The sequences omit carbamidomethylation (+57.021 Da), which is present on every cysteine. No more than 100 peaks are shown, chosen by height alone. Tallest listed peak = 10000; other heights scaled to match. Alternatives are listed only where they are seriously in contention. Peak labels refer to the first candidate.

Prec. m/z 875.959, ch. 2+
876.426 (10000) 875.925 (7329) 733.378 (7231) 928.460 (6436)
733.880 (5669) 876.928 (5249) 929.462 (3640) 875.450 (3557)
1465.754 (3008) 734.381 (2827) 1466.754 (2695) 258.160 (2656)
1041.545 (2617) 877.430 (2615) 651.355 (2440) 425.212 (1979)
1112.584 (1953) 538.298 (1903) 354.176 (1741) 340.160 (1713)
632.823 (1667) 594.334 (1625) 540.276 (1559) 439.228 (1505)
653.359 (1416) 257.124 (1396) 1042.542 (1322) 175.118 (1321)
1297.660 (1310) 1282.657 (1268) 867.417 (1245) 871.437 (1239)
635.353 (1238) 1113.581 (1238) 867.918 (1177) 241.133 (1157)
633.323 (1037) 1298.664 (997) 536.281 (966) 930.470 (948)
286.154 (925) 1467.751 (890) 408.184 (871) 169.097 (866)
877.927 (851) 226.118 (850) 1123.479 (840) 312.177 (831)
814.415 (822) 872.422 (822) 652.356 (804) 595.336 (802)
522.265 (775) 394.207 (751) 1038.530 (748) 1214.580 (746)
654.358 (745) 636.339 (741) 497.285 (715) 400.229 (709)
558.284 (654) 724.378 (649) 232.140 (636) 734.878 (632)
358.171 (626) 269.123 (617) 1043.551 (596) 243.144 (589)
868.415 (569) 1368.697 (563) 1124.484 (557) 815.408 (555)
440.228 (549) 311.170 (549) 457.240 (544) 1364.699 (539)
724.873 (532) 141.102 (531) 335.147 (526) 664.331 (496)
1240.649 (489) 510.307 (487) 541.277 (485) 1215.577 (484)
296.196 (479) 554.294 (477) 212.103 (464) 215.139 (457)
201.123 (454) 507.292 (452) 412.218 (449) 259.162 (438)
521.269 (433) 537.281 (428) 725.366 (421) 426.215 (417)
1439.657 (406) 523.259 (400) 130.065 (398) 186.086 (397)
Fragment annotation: y1 175.118, y2 232.140, y4 400.229, y5 497.285, y6 594.334, y7 651.355, y8 814.415, y9 871.437, y10 928.460, y11 1041.545, y12 1112.584, y13 1240.649, y14 1297.660, y15 1368.697, y16 1465.754, y16^2 733.378, b2 286.154, a2 258.160, internal-PA-CO 141.102, internal-PA 169.097, internal-GQ 186.086, internal-PAG 226.118, internal-AGQ 257.124, internal-PAGQ 354.176, internal-PAGQA 425.212, internal-PAGQAI 538.298, a2 13C 259.162, internal-PAGQA 13C 426.215, y6 13C 595.336, y7 13C 652.356, y16^2 13C 733.880, y16^2 13C2 734.381, y16^2 13C3 734.878, y10 13C 929.462, y10 13C2 930.470, y11 13C 1042.542, y11 13C2 1043.551, y12 13C 1113.581, y14 13C 1298.664, y16 13C 1466.754, y16 13C2 1467.751
Best candidate: WVPAGQAIGGYGPPPAGR 90%
Modified residues: none; Elemental formula: C81H119N23O21; Calculated mass: 1749.8951 Da; Matched intensity: 50%; Precursor neutral mass: 1749.903 Da; Order taken from the database: W1-V2, P15-A16

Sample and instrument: The sample was sourced from Homo sapiens. Recorded for this sample: strain: K562; treatment: none (nuclear proteome); extract: nuclear extract, FASP digest; method: label-free, SAX fractionation; fraction: SAX pH 11. Fragmentation was carried out by HCD.